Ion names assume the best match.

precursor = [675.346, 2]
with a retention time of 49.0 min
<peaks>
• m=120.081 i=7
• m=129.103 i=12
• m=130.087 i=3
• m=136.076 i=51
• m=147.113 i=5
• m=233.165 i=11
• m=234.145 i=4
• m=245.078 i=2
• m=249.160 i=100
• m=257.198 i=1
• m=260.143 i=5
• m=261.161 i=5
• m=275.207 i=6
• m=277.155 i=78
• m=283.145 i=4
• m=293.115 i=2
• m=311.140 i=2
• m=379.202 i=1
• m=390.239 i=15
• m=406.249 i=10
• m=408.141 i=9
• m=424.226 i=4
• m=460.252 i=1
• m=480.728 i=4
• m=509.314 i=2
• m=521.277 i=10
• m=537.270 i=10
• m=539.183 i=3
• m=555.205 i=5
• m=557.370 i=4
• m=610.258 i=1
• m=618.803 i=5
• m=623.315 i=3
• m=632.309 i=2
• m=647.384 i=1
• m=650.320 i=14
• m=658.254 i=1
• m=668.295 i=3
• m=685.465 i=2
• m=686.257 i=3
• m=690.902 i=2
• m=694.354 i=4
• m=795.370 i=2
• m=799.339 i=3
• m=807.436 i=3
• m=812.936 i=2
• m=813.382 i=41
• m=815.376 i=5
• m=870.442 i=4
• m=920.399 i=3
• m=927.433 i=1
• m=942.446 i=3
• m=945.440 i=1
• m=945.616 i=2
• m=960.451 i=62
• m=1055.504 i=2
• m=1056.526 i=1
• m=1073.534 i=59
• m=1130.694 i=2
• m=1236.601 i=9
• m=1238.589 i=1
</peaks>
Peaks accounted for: imm. F = 120.081, y1-H2O = 129.103, y1-NH3 = 130.087, imm. Y = 136.076, y1 = 147.113, int LF-CO = 233.165, int ED = 245.078, a2 = 249.160, y2-H2O = 257.198, int MK = 260.143, int LF = 261.161, y2 = 275.207, b2 = 277.155, int FY-CO = 283.145, int YE = 293.115, int FY = 311.140, b3 = 390.239, y3 = 406.249, int YED = 408.141, int YLF = 424.226, y7++ = 480.728, y4 = 521.277, y8++ = 537.270, int YEDM = 539.183, int FYED = 555.205, y9++ = 618.803, y5-H2O = 632.309, y5 = 650.320, y6-H2O = 795.370, y6 = 813.382, y7-H2O = 942.446, y7 = 960.451, y8 = 1073.534, y9 = 1236.601
Candidates:
- LYLFYEDMKK (confidence 99%)
Formula: C65H96N12O17S
Matched intensity: 90%
Taxon: Homo sapiens

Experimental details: The biological material was derived from Homo sapiens. The fragmentation method was HCD.